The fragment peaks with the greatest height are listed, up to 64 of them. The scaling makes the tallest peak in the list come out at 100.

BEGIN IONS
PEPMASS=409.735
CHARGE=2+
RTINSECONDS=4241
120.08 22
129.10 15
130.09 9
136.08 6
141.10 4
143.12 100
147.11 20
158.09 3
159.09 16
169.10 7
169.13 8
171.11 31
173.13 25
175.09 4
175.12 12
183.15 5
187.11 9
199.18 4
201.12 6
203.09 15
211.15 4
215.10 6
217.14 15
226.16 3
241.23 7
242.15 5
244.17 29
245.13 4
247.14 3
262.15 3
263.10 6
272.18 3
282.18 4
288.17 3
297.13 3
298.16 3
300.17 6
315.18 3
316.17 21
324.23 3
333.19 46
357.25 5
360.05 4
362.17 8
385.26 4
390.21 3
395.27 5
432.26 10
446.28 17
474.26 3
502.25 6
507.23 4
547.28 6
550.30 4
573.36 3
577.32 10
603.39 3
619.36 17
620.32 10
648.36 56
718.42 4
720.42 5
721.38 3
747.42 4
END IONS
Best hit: AVAMLWK, probability 99%
Molecular formula: C39H63N9O8S; Monoisotopic mass: 817.4520 Da; Intensity explained: 58%; Backbone bonds with an ion: 6 of 6; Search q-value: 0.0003; Protein's organism: Homo sapiens
Labelled peaks: 129.10 y1-18 | 130.09 y1-17 | 143.12 a2 | 147.11 y1 | 159.09 Imm-W | 171.11 b2 | 175.09 internal AM-28 | 203.09 internal AM | 217.14 internal ML-28 | 242.15 b3 | 245.13 internal ML | 272.18 internal LW-28 | 300.17 internal LW | 315.18 y2-18 | 316.17 y2-17 | 333.19 y2 | 446.28 y3 | 502.25 internal AMLW | 577.32 y4 | 648.36 y5 | 747.42 y6

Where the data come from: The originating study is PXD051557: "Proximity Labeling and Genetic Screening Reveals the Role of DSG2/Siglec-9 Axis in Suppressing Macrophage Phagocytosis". Species sampled: Homo sapiens. Experimental condition: strain: A375 melanoma cell line; material: cells; extract: streptavidin enrichment of biotinylated proteins. Enzyme used for proteolysis: trypsin. Instrument and fragmentation method: Q Exactive, HCD.